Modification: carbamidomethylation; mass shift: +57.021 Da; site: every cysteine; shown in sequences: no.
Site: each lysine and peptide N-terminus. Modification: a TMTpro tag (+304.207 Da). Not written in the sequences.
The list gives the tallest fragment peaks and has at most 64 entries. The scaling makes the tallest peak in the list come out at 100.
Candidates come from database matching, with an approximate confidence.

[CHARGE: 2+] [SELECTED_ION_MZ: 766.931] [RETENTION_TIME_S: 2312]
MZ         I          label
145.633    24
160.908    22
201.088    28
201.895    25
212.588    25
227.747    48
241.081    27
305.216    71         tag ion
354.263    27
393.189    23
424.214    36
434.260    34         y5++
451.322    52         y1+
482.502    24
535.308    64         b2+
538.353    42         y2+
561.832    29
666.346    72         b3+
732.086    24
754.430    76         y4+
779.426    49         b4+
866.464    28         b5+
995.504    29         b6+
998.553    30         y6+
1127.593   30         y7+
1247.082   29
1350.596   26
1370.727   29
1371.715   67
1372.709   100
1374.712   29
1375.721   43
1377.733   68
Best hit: TEMLSESK [very high, 99%]
Formula: C53[13C]14H115N11[15N]4O22S
Theoretical neutral mass: 1531.8413 Da
Matched intensity: 43%
Stretches of unproven order: none

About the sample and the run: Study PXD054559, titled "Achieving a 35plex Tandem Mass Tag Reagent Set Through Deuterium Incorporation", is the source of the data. Sample source (organism): Homo sapiens. The sample: material: cells. The proteins had been digested by trypsin. Ion dissociation was performed by HCD.